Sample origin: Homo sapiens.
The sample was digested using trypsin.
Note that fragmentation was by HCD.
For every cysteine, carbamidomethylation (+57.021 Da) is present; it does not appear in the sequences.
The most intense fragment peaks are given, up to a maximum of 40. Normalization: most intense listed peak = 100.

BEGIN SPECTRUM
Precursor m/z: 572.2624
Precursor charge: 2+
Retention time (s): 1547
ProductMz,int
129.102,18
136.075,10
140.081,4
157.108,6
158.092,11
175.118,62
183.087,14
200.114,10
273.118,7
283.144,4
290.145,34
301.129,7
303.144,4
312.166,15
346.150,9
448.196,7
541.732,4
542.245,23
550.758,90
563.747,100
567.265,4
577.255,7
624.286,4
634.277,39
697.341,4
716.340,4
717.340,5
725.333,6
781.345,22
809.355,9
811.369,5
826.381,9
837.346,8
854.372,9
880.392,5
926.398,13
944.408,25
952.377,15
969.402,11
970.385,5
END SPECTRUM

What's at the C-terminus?
R = arginine.

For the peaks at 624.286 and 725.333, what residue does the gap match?
The gap comes to 101.047. The residue that fits is threonine (T), residue mass 101.048.

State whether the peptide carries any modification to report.
Affirmative: carbamylation on the N-terminus.

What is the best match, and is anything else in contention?
[Carbamyl]-RYFGGTEDR
Match confidence: 99%

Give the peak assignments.
imm(Y) 136.075
y1-H2O 157.108
y1-NH3 158.092
y1 175.118
b1 200.114
y2-NH3 273.118
y2 290.145
b2-NH3 346.150
parent-NH3^2 563.747
b4 567.265
y5 577.255
b5 624.286
y6 634.277
a6 697.341
b6 725.333
y7 781.345
a7 826.381
b7-NH3 837.346
b7 854.372
y8-H2O 926.398
y8 944.408
b8-NH3 952.377
b8 969.402